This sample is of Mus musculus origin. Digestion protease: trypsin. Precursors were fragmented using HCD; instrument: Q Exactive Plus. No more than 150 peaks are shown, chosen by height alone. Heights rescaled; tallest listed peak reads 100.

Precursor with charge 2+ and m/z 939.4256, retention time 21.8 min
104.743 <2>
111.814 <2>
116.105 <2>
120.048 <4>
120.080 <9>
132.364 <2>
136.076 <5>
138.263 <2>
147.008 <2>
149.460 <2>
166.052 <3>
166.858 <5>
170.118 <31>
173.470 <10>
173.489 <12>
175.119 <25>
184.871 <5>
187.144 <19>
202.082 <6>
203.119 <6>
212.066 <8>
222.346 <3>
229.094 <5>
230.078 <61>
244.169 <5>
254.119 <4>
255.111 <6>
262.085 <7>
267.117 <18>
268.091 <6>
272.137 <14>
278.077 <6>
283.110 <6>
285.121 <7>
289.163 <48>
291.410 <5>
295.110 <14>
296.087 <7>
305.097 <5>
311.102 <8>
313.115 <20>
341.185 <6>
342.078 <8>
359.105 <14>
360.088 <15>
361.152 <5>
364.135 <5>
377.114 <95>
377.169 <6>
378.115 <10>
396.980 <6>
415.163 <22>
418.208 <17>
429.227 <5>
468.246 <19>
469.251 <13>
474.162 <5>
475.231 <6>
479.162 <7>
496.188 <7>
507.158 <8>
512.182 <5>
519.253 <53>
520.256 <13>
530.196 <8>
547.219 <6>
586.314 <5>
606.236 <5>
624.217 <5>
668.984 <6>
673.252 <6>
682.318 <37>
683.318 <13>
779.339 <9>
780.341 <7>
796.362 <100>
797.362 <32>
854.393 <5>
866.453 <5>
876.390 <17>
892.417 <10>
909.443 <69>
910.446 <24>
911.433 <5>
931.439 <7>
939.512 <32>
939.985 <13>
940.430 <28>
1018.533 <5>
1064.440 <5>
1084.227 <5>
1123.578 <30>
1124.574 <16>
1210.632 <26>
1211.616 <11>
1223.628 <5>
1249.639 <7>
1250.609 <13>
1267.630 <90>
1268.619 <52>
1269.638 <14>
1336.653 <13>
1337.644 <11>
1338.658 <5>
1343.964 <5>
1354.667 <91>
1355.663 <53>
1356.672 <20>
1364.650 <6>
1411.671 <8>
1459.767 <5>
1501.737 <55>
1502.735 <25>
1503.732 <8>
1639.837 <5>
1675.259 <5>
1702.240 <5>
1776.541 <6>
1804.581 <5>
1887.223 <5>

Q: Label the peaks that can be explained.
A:
ion	m/z
y1 +R	175.119
y2 +N	289.163
y3 +E	418.208
y4 +T	519.253
y5 +Y	682.318
y6 +N	796.362
y7 +I	909.443
y8 +K[hydroxyisobutyryl]	1123.578
y10 +GS	1267.630
y11 +S	1354.667
y12 +F	1501.737
b2 +DN	230.078
b3 +M[Oxidation]	377.114
y2-17	272.137
y6-17	779.339
y7-17	892.417
y10-17	1250.609
y11-18	1336.653
b2-18	212.066
b3-64	313.115
b3-18	359.105
b3-17	360.088
b4-17	507.158
b5-64	547.219
a2	202.082
int NM[Oxidation]	262.085
int M[Oxidation]F-28	267.117
int M[Oxidation]F	295.110
int NM[Oxidation]FS	496.188
imm F	120.080
imm Y	136.076
b3+i	378.115
y4+i	520.256
y5+i	683.318
y6-17+i	780.341
y6+i	797.362
y7+i	910.446
y8+i	1124.574
y11+i	1355.663
y11+2i	1356.672
y12+i	1502.735
y12+2i	1503.732

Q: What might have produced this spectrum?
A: DNM[Oxidation]FSGSK[hydroxyisobutyryl]INYTENR
Estimated probability: 90%

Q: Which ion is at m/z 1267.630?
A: That's y10 at m/z 1267.630, in other words the last 10 residues (GSKINYTENR), charge 1+.

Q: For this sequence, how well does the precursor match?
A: Calc. m/z 939.4203, error +5.6 ppm.

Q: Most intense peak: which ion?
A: The identity of the m/z 796.362 peak is y6: the last 6 residues (NYTENR), charge 1+.

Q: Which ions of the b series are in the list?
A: b2 and b3.